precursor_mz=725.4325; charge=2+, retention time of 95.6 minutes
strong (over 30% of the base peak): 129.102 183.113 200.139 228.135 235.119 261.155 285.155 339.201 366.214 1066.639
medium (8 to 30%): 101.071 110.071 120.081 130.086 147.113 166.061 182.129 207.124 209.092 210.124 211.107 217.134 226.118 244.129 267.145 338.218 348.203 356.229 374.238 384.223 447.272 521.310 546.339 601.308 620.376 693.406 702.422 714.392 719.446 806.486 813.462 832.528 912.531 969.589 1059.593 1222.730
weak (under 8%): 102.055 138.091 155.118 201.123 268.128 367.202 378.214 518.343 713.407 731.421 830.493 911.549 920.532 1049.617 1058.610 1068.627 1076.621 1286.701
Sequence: QVGVPHIVVFLNK
ID confidence: high
Modifications: none
Theoretical neutral mass: 1448.8504 Da
Error: +0.1 ppm
Backbone bonds with an ion: 11 of 12
Protein: Elongation factor Tu (tuf, P56003)
Location: 125-137
Protein's organism: Helicobacter pylori
Peaks accounted for: y1 147.113, y2 261.155, y3 374.238, y4 521.310, y5 620.376, y6 719.446, y7 832.528, y8 969.589, y9 1066.639, y11 1222.730, b2 228.135, b3 285.155, b4 384.223, b7 731.421, b7++ 366.214, b8 830.493, b10 1076.621, y1-H2O 129.102, y1-NH3 130.086, y2-NH3 244.129, y3-H2O 356.229, y6-NH3 702.422, y9-NH3 1049.617, b2-H2O 210.124, b2-NH3 211.107, b3-H2O 267.145, b3-NH3 268.128, b4-NH3 367.202, b6-NH3 601.308, b7-H2O 713.407, b7-NH3 714.392, b8-NH3 813.462, b9-H2O 911.549, b9-NH3 912.531, b10-H2O 1058.610, b10-NH3 1059.593, a1 101.071, a2 200.139, int. PH-CO 207.124, int. PH 235.119, int. PHI 348.203, int. VPHI 447.272, int. PHIVV 546.339, int. PHIVVF 693.406, Imm-H 110.071, Imm-F 120.081

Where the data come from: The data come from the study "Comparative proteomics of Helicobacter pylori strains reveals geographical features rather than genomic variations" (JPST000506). The sample: organism: Helicobacter pylori. Proteolysis: trypsin.